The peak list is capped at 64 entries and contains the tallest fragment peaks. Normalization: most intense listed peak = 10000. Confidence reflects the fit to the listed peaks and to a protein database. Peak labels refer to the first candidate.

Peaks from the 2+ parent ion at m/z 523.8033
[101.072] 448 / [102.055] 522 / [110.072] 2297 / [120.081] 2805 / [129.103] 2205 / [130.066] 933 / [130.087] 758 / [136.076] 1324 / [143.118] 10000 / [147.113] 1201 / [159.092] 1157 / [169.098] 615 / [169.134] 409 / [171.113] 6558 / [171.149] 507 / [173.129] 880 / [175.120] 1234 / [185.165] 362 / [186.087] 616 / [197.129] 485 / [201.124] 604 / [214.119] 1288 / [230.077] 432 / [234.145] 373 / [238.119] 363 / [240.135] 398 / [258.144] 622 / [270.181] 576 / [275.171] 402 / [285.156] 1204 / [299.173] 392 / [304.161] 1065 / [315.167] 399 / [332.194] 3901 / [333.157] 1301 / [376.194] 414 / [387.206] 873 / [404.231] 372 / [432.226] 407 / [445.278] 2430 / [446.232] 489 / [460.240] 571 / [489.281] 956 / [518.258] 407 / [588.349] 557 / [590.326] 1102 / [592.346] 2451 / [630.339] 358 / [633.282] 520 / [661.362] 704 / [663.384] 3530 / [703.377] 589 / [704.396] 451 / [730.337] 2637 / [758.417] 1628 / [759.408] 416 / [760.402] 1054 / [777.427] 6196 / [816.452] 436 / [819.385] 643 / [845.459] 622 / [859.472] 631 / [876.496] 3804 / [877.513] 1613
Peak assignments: 147.113 y1 +K; 275.171 y2 +Q; 332.194 y3 +G; 445.278 y4 +I; 592.346 y5 +F; 663.384 y6 +A; 777.427 y7 +N; 876.496 y8 +V; 171.113 b2 +AV; 270.181 b3 +V; 129.103 y1-H2O; 130.087 y1-NH3; 258.144 y2-NH3; 315.167 y3-NH3; 760.402 y7-NH3; 859.472 y8-NH3; 143.118 a2; 186.087 internal NA; 214.119 internal VN; 285.156 internal VNA; 299.173 internal IGQ; 333.157 internal NAF; 432.226 internal VNAF; 101.072 immonium Q; 120.081 immonium F
Putative peptide: AVVNAFIGQK
Match confidence: very high, 99%
Modifications: none
Chemical formula: C48H79N13O13
Error: +0.0 ppm
Explained intensity: 65%
Backbone bonds with an ion: 8 of 9
Organism: Trypanosoma brucei
Residues whose order the peaks leave open: A1-V2

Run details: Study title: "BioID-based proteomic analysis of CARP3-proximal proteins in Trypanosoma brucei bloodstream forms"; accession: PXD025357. Species sampled: Trypanosoma brucei. Enzymatic digestion was performed using trypsin. MS instrument: Q Exactive. Fragment m/z values are singly charged equivalents where a charge could be assigned, and as recorded otherwise.